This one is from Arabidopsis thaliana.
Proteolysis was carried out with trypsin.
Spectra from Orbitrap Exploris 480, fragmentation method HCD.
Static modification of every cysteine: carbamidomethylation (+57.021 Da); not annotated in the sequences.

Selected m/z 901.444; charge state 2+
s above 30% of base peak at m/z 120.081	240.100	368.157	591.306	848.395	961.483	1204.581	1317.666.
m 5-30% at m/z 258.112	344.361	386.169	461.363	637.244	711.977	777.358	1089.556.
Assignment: EQQVIDQLAADSEDLK
Estimated probability: 99%
Runners-up: none
Calculated mass: 1800.8741 Da
Intensity explained: 73%
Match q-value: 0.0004
Neutral mass: 1800.873 Da
Peaks accounted for:
b3-H2O 368.157
y11 1204.581
y12 1317.666
y8 848.395
b2-H2O 240.100
y9 961.483
y5 591.306
b3 386.169
b2 258.112
y10 1089.556
y7 777.358